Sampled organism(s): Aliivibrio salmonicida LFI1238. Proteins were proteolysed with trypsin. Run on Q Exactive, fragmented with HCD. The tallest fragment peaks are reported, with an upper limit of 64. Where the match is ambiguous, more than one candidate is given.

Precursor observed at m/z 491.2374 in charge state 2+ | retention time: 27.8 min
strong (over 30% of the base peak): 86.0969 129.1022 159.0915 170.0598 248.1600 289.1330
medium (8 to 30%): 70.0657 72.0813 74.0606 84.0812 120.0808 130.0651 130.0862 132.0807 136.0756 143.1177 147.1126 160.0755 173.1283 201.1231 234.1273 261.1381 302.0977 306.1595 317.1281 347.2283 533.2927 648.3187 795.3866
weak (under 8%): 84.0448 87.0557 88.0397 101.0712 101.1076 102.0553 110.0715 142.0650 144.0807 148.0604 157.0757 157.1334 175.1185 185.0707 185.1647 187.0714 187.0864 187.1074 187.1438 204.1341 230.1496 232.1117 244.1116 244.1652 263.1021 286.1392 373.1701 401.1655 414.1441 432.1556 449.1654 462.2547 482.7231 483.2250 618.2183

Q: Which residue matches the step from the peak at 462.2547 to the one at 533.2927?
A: A residue mass of 71.0371, that of alanine (A), matches the observed gap of 71.0380.

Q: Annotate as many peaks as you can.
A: [(147.1126, "y1"), (248.1600, "y2"), (347.2283, "y3"), (462.2547, "y4"), (533.2927, "y5"), (648.3187, "y6"), (795.3866, "y7"), (129.1022, "y1-18"), (130.0862, "y1-17"), (230.1496, "y2-18"), (306.1595, "a2"), (482.7231, "precursor-17^2"), (286.1392, "internal-ADV"), (302.0977, "internal-DAD"), (401.1655, "internal-DADV"), (449.1654, "internal-FDAD"), (72.0813, "immonium V"), (74.0606, "immonium T"), (84.0812, "immonium K-17"), (88.0397, "immonium D"), (101.1076, "immonium K"), (120.0808, "immonium F"), (159.0915, "immonium W")]

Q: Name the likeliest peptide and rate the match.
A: WFDADVTK (confidence 0.99)

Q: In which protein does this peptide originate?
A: Amino acid ABC transporter,substrate-binding protein (VSAL_I0008, B6EP45), residues 243 to 250.

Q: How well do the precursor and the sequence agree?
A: The expected m/z is 491.2374, making the error -0.1 ppm.

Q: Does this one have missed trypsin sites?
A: It has none.

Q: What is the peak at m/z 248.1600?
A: m/z 248.1600 is y2: the last 2 residues (TK), charge 1+.